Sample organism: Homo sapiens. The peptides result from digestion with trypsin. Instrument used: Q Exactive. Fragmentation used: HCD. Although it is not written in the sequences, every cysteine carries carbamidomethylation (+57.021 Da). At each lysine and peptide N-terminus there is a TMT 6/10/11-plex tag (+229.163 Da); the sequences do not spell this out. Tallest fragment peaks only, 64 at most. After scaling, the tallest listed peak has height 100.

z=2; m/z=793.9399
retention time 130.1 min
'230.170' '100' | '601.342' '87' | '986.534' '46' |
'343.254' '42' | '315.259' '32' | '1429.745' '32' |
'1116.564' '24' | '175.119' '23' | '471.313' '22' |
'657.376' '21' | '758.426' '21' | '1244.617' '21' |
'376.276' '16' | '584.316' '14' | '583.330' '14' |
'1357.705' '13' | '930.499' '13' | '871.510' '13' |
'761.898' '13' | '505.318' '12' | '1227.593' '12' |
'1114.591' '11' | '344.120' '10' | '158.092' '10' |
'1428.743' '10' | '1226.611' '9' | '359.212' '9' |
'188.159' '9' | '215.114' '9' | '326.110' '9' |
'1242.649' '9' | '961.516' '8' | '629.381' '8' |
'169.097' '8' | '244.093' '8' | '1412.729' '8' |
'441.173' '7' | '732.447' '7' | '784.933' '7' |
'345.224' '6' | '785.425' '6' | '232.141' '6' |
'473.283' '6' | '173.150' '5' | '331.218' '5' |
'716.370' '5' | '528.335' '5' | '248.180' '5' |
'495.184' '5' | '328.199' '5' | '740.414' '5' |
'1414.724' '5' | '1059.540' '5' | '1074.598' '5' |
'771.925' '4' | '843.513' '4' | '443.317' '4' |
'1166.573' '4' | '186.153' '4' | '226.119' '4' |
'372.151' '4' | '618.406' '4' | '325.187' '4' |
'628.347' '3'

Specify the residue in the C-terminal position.
That is arginine (R).

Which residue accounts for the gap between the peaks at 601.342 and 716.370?
Between the peaks lies a gap of 115.028, matching aspartate (D), for which the residue mass is 115.027.

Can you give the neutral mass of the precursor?
Computed: 1585.865 Da. Method: (m/z − 1.00728) × 2.

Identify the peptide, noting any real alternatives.
LQGETLDQQLGR
Probability correct: 99%
Competing matches: -

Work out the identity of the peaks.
[(158.092, "y1-NH3+"), (175.119, "y1+"), (215.114, "y2-NH3+"), (230.170, "whole tag"), (232.141, "y2+"), (244.093, "internal DQ"), (315.259, "a1+"), (328.199, "y3-NH3+"), (343.254, "b1+"), (345.224, "y3+"), (372.151, "internal DQQ"), (443.317, "a2+"), (471.313, "b2+"), (473.283, "y4+"), (528.335, "b3+"), (584.316, "y5-NH3+"), (601.342, "y5+"), (629.381, "a4+"), (657.376, "b4+"), (716.370, "y6+"), (740.414, "b5-H2O+"), (758.426, "b5+"), (784.933, "prec-H2O++"), (785.425, "prec-NH3++"), (843.513, "a6+"), (871.510, "b6+"), (930.499, "y8+"), (986.534, "b7+"), (1059.540, "y9+"), (1114.591, "b8+"), (1116.564, "y10+"), (1226.611, "y11-H2O+"), (1227.593, "y11-NH3+"), (1242.649, "b9+"), (1244.617, "y11+")]

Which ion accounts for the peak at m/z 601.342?
The peak at m/z 601.342 is the ion y5+, which here means the last 5 residues (QQLGR), charge 1+.